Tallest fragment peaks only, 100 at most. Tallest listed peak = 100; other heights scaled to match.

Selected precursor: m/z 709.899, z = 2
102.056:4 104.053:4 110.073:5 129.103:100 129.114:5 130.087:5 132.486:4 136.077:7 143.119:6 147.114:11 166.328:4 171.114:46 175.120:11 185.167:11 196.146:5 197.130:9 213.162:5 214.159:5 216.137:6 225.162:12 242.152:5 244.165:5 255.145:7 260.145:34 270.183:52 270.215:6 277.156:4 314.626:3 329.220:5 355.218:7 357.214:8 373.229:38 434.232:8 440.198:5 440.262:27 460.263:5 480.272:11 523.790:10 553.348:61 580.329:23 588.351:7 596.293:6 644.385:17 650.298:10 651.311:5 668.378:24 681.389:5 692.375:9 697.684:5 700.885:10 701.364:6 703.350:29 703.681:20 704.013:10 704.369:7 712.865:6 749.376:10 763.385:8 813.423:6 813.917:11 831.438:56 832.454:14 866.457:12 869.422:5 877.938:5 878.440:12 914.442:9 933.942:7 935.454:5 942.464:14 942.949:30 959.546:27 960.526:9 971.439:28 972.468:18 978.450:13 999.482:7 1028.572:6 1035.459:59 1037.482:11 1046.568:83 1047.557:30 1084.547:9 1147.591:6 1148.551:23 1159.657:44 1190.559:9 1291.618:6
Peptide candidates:
- MKISKYDLPAPR - 99%
Modified residues: none
Molecular formula: C64H107N17O17S
Explained intensity: 40%
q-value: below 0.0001
Source protein: Electron transfer flavoprotein subunit beta (DEACI_0459, A0A8S0X370)
Residues: 218-229
Fragment matches:
mz,ion
104.053,imm(M)
129.114,imm(R)
136.077,imm(Y)
175.120,y1
255.145,y2-NH3
260.145,b2
329.220,internal KIS
355.218,b3-H2O
373.229,b3
440.262,y4
460.263,b4
480.272,y8++
523.790,y9++
553.348,y5
580.329,y10++
588.351,b5
644.385,y11++
668.378,y6
700.885,prec-H2O++
813.423,y7-H2O
831.438,y7
866.457,b7
959.546,y8
1028.572,y9-H2O
1046.568,y9
1159.657,y10

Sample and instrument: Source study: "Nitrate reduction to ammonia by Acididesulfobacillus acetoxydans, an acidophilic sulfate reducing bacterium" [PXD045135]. Sample from Acididesulfobacillus acetoxydans. Sample details: strain: DSM 29876; material: cells; medium: anoxic basal medium with glycerol and yeast extract; time: mid-exponential phase; treatment: nitrate as electron acceptor (20 mM nitrate). Digest: trypsin. Setup: Orbitrap Exploris 480, HCD.